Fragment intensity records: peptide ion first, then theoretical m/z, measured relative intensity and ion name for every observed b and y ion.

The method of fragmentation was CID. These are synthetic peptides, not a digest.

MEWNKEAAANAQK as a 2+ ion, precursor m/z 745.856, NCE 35
(261.090,7) [b2]; (275.171,6) [y2]
(346.208,7) [y3]; (409.679,1) [b6++]
(445.197,1) [b7++]; (447.170,9) [b3]
(460.251,18) [y4]; (465.754,4) [y9++]
(516.234,5) [b9++]; (522.775,8) [y10++]
(531.289,28) [y5]; (561.213,14) [b4]
(573.256,4) [b10++]; (602.326,35) [y6]
(608.774,6) [b11++]; (615.815,100) [y11++]
(672.804,12) [b12++]; (673.363,69) [y7]
(680.336,15) [y12++]; (689.308,10) [b5]
(802.405,85) [y8]; (818.350,26) [b6]
(889.387,18) [b7]; (930.500,33) [y9]
(960.424,19) [b8]; (1031.462,17) [b9]
(1044.543,31) [y10]; (1145.504,8) [b10]
(1216.542,9) [b11]; (1230.623,10) [y11]
(1344.600,10) [b12]

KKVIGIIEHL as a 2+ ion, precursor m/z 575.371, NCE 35
(257.197,12) [b2]; (269.161,22) [y2]
(320.231,2) [b6++]; (341.200,3) [y6++]
(356.266,14) [b3]; (398.203,13) [y3]
(441.295,3) [b8++]; (447.276,3) [y8++]
(469.350,20) [b4]; (509.824,100) [b9++]
(511.287,79) [y4]; (526.371,7) [b5]
(624.372,8) [y5]; (639.455,22) [b6]
(681.393,51) [y6]; (752.539,17) [b7]
(794.477,52) [y7]; (881.582,30) [b8]
(893.545,66) [y8]; (1018.641,4) [b9]
(1021.640,35) [y9]

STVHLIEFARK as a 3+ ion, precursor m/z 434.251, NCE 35
(147.113,2) [y1]; (187.629,3) [y3++]
(189.087,12) [b2]; (261.163,30) [y4++]
(303.214,9) [y2]; (326.195,7) [b6++]
(374.251,14) [y3]; (382.227,7) [y6++]
(390.716,4) [b7++]; (425.214,14) [b4]
(438.769,4) [y7++]; (464.250,1) [b8++]
(499.769,2) [b9++]; (507.298,77) [y8++]
(521.319,24) [y4]; (538.298,8) [b5]
(556.832,100) [y9++]; (577.819,5) [b10++]
(607.356,11) [y10++]; (650.362,18) [y5]
(651.382,12) [b6]; (763.446,5) [y6]
(780.425,10) [b7]; (876.530,4) [y7]

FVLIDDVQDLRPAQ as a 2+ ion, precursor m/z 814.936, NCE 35
(247.144,2) [b2]; (315.166,37) [y3]
(360.228,6) [b3]; (471.267,49) [y4]
(473.312,4) [b4]; (584.352,20) [y5]
(588.339,4) [b5]; (635.325,3) [y11++]
(657.856,4) [b11++]; (691.867,8) [y12++]
(699.378,22) [y6]; (703.366,5) [b6]
(706.383,3) [b12++]; (741.901,6) [b13++]
(802.435,5) [b7]; (827.437,17) [y7]
(926.505,6) [y8]; (930.493,9) [b8]
(1041.532,10) [y9]; (1045.520,11) [b9]
(1156.559,24) [y10]; (1158.604,32) [b10]
(1269.643,8) [y11]; (1314.705,100) [b11]
(1382.727,4) [y12]; (1482.795,3) [b13]

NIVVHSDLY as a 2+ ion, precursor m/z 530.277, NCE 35
(182.081,37) [y1]; (228.134,29) [b2]
(295.165,5) [y2]; (327.203,14) [b3]
(367.179,3) [y6++]; (383.198,3) [b7++]
(410.192,2) [y3]; (416.714,4) [y7++]
(426.271,10) [b4]; (439.740,45) [b8++]
(473.256,3) [y8++]; (497.224,4) [y4]
(563.330,3) [b5]; (634.283,6) [y5]
(650.362,2) [b6]; (733.352,24) [y6]
(765.389,10) [b7]; (832.420,100) [y7]
(878.473,85) [b8]; (945.504,1) [y8]

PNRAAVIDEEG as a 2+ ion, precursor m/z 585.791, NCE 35
(205.082,7) [y2]; (305.177,1) [b6++]
(334.124,5) [y3]; (361.719,3) [b7++]
(368.204,5) [b3]; (419.233,40) [b8++]
(439.241,5) [b4]; (449.151,16) [y4]
(483.754,33) [b9++]; (510.278,21) [b5]
(548.275,100) [b10++]; (562.235,20) [y5]
(609.347,52) [b6]; (661.304,9) [y6]
(722.431,89) [b7]; (732.341,2) [y7]
(803.378,1) [y8]; (837.458,44) [b8]
(959.479,2) [y9]; (966.500,28) [b9]
(1073.522,2) [y10]

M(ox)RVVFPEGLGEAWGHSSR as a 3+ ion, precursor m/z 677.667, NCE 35
(243.625,4) [y4++]; (251.644,8) [b4++]
(262.151,4) [y2]; (272.135,4) [y5++]
(349.183,16) [y3]; (365.175,12) [y6++]
(400.694,18) [y7++]; (403.212,4) [b3]
(438.226,6) [b7++]; (465.215,12) [y8++]
(466.737,22) [b8++]; (486.242,18) [y4]
(493.726,27) [y9++]; (502.281,27) [b4]
(523.279,16) [b9++]; (543.263,82) [y5]
(550.268,14) [y10++]; (551.789,24) [b10++]
(578.778,100) [y11++]; (616.311,80) [b11++]
(643.300,24) [y12++]; (649.349,96) [b5]
(651.829,27) [b12++]; (691.826,16) [y13++]
(729.343,71) [y6]; (744.869,20) [b13++]
(746.402,6) [b6]; (765.360,10) [y14++]
(773.380,10) [b14++]; (800.380,51) [y7]
(814.894,10) [y15++]; (841.909,20) [b15++]
(864.429,8) [y16++]; (875.444,31) [b7]
(885.425,20) [b16++]; (928.941,6) [b17++]
(929.422,27) [y8]; (932.466,37) [b8]
(942.479,8) [y17++]; (986.444,57) [y9]
(1045.550,20) [b9]; (1099.528,4) [y10]
(1102.571,4) [b10]; (1156.549,8) [y11]
(1231.614,8) [b11]; (1302.651,14) [b12]

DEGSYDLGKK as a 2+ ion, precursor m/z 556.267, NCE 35
(245.077,22) [b2]; (275.208,2) [y2]
(302.098,7) [b3]; (332.229,8) [y3]
(362.205,2) [y6++]; (389.130,8) [b4]
(405.721,4) [y7++]; (434.232,80) [y8++]
(445.313,37) [y4]; (498.753,100) [y9++]
(560.340,5) [y5]; (667.221,15) [b6]
(723.404,29) [y6]; (780.305,6) [b7]
(810.436,16) [y7]; (837.326,2) [b8]
(867.457,85) [y8]; (965.421,5) [b9]